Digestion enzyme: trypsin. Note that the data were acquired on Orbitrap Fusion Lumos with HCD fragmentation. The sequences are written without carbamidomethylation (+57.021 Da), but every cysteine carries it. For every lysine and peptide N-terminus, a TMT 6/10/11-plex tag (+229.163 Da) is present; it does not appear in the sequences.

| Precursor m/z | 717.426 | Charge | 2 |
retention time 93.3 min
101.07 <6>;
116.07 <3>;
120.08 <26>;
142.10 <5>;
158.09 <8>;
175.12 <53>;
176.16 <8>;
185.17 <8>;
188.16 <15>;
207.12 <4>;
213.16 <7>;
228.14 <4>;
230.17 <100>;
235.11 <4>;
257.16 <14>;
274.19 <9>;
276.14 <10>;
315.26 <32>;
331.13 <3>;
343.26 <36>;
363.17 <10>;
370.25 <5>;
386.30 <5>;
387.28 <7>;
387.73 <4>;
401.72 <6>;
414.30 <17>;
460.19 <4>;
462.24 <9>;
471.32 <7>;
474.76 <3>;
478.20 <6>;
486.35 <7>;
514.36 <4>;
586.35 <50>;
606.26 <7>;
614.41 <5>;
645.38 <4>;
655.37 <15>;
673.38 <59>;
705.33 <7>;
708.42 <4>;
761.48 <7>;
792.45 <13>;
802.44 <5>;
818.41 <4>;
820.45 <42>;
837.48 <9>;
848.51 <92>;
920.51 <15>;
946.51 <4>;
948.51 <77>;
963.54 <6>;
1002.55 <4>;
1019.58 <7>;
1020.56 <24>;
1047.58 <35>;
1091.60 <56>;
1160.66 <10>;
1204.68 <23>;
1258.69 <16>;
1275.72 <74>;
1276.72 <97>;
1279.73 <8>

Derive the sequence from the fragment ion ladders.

The neutral mass is 1432.837 Da for the 2+ precursor at m/z 717.426.

y series, C-terminal residue first, counted from water plus a proton (19.018):
y1 175.12: +156.10 = R
y2 274.19: +99.07 = V
y3 387.28: +113.09 = L/I
y4 486.35: +99.07 = V
y5 614.41: +128.06 = Q
y6 761.48: +147.07 = F
y7 848.51: +87.03 = S
y8 963.54: +115.03 = D
y9 1020.56: +57.02 = G
y10 1091.60: +71.04 = A
From the last y ion to the whole peptide (MH+): 342.24 = L/I with the terminal +229.16

b ladder as read from the N-terminus, with a proton (1.007) as the base:
b1 343.26: +342.25 = L/I with the terminal +229.16
b2 414.30: +71.04 = A
b3 471.32: +57.02 = G
b4 586.35: +115.03 = D
b5 673.38: +87.03 = S
b6 820.45: +147.07 = F
b7 948.51: +128.06 = Q
b8 1047.58: +99.07 = V
b9 1160.66: +113.08 = L/I
Step from the final b ion to the whole peptide (MH+ - H2O): 255.17 = a gap (could be R + V, in either order)

The match is LAGDSFQVIVR (calculated mass 1432.824 Da). Note that the steps do not separate L from I.

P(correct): 0.99
What each peak is: 101.07 is imm Q; 120.08 is imm F; 158.09 is y1-17; 175.12 is y1; 185.17 is VI-28 internal; 207.12 is SF-28 internal; 213.16 is VI internal; 228.14 is QV internal; 230.17 is intact tag; 235.11 is SF internal; 257.16 is y2-17; 274.19 is y2; 276.14 is FQ internal; 315.26 is a1; 331.13 is AGDS internal; 343.26 is b1; 363.17 is SFQ internal; 370.25 is y3-17; 386.30 is a2; 387.28 is y3; 414.30 is b2; 462.24 is SFQV internal; 471.32 is b3; 478.20 is DSFQ internal; 486.35 is y4; 586.35 is b4; 614.41 is y5; 645.38 is a5; 655.37 is b5-18; 673.38 is b5; 708.42 is precursor-18^2+; 761.48 is y6; 792.45 is a6; 802.44 is b6-18; 820.45 is b6; 848.51 is y7; 920.51 is a7; 946.51 is y8-17; 948.51 is b7; 963.54 is y8; 1002.55 is y9-18; 1019.58 is a8; 1020.56 is y9; 1047.58 is b8; 1091.60 is y10; 1160.66 is b9